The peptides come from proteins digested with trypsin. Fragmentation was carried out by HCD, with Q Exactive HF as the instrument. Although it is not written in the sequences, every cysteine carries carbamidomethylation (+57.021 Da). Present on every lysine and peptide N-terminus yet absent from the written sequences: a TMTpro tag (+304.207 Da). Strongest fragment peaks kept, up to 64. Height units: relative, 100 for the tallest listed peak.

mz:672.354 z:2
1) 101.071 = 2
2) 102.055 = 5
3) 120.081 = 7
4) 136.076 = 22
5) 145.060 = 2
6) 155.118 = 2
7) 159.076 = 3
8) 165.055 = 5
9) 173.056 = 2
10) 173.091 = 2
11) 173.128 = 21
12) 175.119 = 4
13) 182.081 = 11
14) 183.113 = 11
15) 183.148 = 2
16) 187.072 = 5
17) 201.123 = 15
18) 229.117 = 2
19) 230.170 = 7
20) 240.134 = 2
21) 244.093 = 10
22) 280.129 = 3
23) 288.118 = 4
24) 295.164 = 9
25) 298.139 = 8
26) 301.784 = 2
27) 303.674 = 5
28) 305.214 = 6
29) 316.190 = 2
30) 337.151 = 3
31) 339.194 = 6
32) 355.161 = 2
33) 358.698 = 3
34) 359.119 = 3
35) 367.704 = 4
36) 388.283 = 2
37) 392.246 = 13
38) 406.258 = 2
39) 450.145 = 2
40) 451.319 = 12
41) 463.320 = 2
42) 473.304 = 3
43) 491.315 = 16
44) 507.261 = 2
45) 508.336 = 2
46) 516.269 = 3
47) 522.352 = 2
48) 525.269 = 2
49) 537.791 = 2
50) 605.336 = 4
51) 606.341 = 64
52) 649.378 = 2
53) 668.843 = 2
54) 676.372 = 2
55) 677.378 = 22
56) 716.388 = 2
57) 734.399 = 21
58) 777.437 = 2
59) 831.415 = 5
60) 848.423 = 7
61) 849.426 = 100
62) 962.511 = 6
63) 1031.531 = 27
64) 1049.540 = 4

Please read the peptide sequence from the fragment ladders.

The uncharged mass of the precursor at m/z 672.354 (2+) is 1342.693 Da.

From a start of one proton (1.007), the b ions read from the N-terminal end:
b1 392.246: +391.239 = S with the terminal +304.21
b2 491.315: +99.069 = V
b3 606.341: +115.026 = D
b4 677.378: +71.037 = A
b5 734.399: +57.021 = G
b6 849.426: +115.027 = D
b7 962.511: +113.085 = L/I
b8 1049.540: +87.029 = S
What remains between the final b ion and the whole peptide (MH+, less water)? 276.15 = a mass that would fit L/I + Y

The steps fix SVDAGDLS[276.15], where a mass stands for residues that they leave open. Any L could be I.

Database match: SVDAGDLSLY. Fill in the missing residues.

276.15 = LY (calculated 276.147)
Its calculated mass is 1342.694 Da, and the precursor gives 1342.693.

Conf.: secure, 99%
Assignments: 136.076 -> imm Y; 145.060 -> int GD-CO; 159.076 -> int DA-CO; 173.056 -> int GD; 173.128 -> int LS-CO; 182.081 -> y1; 183.113 -> int LS-H2O; 187.072 -> int DA; 201.123 -> int LS; 229.117 -> int DL; 244.093 -> int DAG; 295.164 -> y2; 305.214 -> tag ion; 359.119 -> int DAGD; 392.246 -> b1; 463.320 -> a2; 473.304 -> b2-H2O; 491.315 -> b2; 606.341 -> b3; 677.378 -> b4; 716.388 -> b5-H2O; 734.399 -> b5; 831.415 -> b6-H2O; 849.426 -> b6; 962.511 -> b7; 1031.531 -> b8-H2O; 1049.540 -> b8